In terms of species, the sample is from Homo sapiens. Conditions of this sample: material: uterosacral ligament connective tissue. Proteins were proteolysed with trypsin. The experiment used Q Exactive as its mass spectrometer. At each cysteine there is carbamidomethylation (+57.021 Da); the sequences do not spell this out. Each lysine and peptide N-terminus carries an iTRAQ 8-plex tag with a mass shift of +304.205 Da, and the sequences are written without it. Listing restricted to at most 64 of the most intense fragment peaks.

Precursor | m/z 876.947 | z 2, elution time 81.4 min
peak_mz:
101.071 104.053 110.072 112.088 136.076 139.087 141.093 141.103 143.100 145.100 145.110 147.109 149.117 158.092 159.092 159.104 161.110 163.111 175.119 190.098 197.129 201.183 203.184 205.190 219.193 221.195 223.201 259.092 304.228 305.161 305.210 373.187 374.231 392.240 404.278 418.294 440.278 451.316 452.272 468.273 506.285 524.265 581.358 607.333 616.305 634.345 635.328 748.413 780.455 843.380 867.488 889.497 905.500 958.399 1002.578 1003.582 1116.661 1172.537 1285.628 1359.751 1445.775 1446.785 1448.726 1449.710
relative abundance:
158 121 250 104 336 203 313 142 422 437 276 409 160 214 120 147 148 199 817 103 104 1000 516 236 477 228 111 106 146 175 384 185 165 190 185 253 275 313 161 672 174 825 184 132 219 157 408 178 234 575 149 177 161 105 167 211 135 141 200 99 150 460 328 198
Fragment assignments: 175.119 y1+, 524.265 y4+, 843.380 y7+, 958.399 y8+, 1172.537 y10+, 1285.628 y11+, 468.273 b1+, 581.358 b2+, 158.092 y1-NH3+, 305.161 y2-NH3+, 440.278 a1+, 104.053 imm. M, 112.088 imm. R-NH3, 136.076 imm. Y, 305.210 intact tag
Proposed sequence: YLTLDGFDAMFR 99%
PTMs: only the fixed ones; Molecular formula: C74[13C]7H121N18[15N]O22S; Calculated monoisotopic mass: 1751.8859 Da; Cleavages seen: 6 of 11; Protein: Cytoplasmic FMR1-interacting protein 1 (CYFIP1, Q7L576); Position in protein: 815-826; Species: Homo sapiens; Residues whose order the peaks leave open: T3-L4, G6-D8, A9-F11